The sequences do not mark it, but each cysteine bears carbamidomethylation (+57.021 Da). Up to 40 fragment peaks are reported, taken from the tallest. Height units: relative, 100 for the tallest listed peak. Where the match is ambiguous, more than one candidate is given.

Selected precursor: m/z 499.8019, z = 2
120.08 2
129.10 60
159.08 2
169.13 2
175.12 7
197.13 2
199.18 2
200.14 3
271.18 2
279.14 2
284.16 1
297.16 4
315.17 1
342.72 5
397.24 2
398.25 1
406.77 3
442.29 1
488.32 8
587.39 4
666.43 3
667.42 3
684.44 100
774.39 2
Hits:
  N[+0.9840]AKPVSILR (confidence 99%)
Molecular formula: C44H79N13O13
Mass error: -2.8 ppm
Bond coverage: 6 of 8
Species: Homo sapiens
Precursor neutral mass: 997.589 Da
Residues whose order the peaks leave open: S6-L8
Ions assigned:
mz,ion
159.08,a2
169.13,PV-28 internal
175.12,y1
197.13,PV internal
200.14,AK internal
271.18,y2-17
284.16,PVS internal
297.16,b3-18
315.17,b3
342.72,y6^2+
397.24,PVSI internal
398.25,y7-17^2+
406.77,y7^2+
442.29,y8^2+
488.32,y4
587.39,y5
666.43,y6-18
684.44,y6

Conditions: The analysed material came from Homo sapiens. Cleaved with trypsin. Fragmentation technique: HCD.